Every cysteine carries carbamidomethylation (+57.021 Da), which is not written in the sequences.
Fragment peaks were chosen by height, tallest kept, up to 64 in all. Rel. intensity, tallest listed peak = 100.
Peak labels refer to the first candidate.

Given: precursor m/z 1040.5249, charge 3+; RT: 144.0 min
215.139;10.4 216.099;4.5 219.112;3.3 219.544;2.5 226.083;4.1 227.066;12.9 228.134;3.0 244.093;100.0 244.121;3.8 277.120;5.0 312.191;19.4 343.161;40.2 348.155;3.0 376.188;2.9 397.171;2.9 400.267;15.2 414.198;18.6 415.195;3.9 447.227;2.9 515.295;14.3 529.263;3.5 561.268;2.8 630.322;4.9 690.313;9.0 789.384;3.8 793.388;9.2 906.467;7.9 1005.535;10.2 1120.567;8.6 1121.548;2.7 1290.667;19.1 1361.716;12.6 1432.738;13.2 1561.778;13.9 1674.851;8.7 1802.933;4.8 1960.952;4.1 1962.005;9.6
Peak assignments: a2 at 216.099, internal AF at 219.112, b2-18 at 226.083, b2-17 at 227.066, internal QV at 228.134, b2 at 244.093, internal FE at 277.120, b3 at 343.161, internal AFE at 348.155, internal FEV at 376.188, b4-17 at 397.171, y3 at 400.267, b4 at 414.198, internal VAFE at 447.227, y4 at 515.295, b5 at 561.268, y5 at 630.322, b6 at 690.313, b7 at 789.384, y6 at 793.388, y7 at 906.467, y8 at 1005.535, y9 at 1120.567, y11 at 1290.667, y12 at 1361.716, y13 at 1432.738, y14 at 1561.778, y15 at 1674.851, y16 at 1802.933
Ranking:
  DQVAFEVAEGISAQLEAAGLDVLYDDRPK: tentative
  DQVAFEVAEGLSAQLEAAGLDVLYDDRPK: tentative

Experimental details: organism=Microbacterium sp. Conditions of this sample: strain: HG3. The sample was digested using trypsin. The peptides were measured on Q Exactive HF.